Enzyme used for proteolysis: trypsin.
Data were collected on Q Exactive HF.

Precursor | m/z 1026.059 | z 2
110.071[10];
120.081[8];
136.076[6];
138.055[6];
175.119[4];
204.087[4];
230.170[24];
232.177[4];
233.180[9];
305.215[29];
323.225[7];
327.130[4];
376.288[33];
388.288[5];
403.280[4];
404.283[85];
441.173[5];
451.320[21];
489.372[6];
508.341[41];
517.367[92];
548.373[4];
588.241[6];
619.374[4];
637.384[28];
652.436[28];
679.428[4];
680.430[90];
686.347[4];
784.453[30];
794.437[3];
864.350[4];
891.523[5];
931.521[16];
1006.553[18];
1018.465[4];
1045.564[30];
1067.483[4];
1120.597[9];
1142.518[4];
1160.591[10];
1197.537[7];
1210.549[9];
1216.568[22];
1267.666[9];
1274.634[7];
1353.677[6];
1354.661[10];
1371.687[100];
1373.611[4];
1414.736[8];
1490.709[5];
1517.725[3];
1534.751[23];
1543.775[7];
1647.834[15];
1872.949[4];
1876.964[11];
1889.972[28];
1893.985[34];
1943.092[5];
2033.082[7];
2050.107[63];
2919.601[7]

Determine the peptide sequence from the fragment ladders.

Precursor m/z 1026.059, charge 2+, neutral mass 2050.103 Da.

The y series goes from the C-terminus, and its starting value is water plus a proton (19.018):
y1 451.320: +432.302 = K(+304.21)
y2 508.341: +57.021 = G
y3 637.384: +129.043 = E
y4 784.453: +147.069 = F
y5 931.521: +147.068 = F
y6 1045.564: +114.043 = N
y7 1160.591: +115.027 = D
y8 1274.634: +114.043 = N
y9 1371.687: +97.053 = P
y10 1534.751: +163.064 = Y
y11 1647.834: +113.083 = L/I
MH+ - last y ion: 403.28 = V with the terminal +304.21

b-ion ladder, read starting at the N-terminus, from a single proton (1.007):
b1 404.283: +403.276 = V with the terminal +304.21
b2 517.367: +113.084 = L/I
b3 680.430: +163.063 = Y
b5 891.523: +211.093 = perhaps N + P (order unknown)
b6 1006.553: +115.030 = D
b7 1120.597: +114.044 = N
b8 1267.666: +147.069 = F
b9 1414.736: +147.070 = F
b10 1543.775: +129.039 = E
MH+ - H2O - last b ion: 489.33 = perhaps G + K(+304.21) (order unknown)

Spectrum assigned to [TMTpro]-VLYPNDNFFEGK[TMTpro] (calc. 2050.102 Da). Telling L from I takes more than these masses.

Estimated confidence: high
Peaks accounted for: 451.32 is y1, 508.34 is y2, 637.38 is y3, 784.45 is y4, 931.52 is y5, 1045.56 is y6, 1160.59 is y7, 1274.63 is y8, 1371.69 is y9, 686.35 is y9(2+), 1534.75 is y10, 1647.83 is y11, 404.28 is b1, 517.37 is b2, 680.43 is b3, 891.52 is b5, 1006.55 is b6, 1120.60 is b7, 1267.67 is b8, 1414.74 is b9, 1543.78 is b10, 619.37 is y3-H2O, 1353.68 is y9-H2O, 1354.66 is y9-NH3, 1517.73 is y10-NH3, 376.29 is a1, 489.37 is a2, 652.44 is a3, 327.13 is int. PND, 441.17 is int. PNDN, 588.24 is int. PNDNF, 120.08 is immonium F, 136.08 is immonium Y, 305.22 is cleaved tag